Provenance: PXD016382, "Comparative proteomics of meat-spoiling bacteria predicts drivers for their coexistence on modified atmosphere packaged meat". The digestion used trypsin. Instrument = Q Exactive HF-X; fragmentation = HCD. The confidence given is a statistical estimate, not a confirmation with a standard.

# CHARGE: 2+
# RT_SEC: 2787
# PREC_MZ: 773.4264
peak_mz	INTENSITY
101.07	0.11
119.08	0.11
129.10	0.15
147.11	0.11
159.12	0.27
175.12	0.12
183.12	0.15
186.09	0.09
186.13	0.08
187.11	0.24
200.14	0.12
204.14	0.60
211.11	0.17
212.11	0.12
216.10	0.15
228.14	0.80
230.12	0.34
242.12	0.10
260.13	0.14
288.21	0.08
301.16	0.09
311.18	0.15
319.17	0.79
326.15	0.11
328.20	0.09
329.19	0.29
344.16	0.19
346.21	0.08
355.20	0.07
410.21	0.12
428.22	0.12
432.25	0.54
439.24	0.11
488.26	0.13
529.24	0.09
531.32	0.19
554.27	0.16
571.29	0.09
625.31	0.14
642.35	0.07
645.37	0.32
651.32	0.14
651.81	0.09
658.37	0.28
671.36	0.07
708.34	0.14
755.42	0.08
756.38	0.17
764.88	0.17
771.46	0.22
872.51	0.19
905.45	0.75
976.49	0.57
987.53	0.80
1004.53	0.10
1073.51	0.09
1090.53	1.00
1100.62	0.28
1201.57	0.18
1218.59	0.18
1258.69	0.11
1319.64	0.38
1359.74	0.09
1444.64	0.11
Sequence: SVTGTLN(deam)TLGLNQAR [0.99]
Modifications: deamidation on N7 | Formula: C64H112N20O24 | Error: +14.5 ppm | Bond coverage: 9 of 14 | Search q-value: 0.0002 | Taxon: Leuconostoc gasicomitatum | Observed mass: 1544.838 Da | Order not fixed by the main ion series: S1-V2, G4-T5, G10-L11, N12-A14
Fragment matches:
Q immonium 101.07
a2 159.12
y1 175.12
b2 187.11
internal TGT-H2O 242.12
internal TGT 260.13
b5-H2O 428.22
y4 488.26
y6 658.37
y13-H2O 2+ 671.36
y7 771.46
y8 872.51
y9 987.53
y10 1100.62
y12 1258.69
y13 1359.74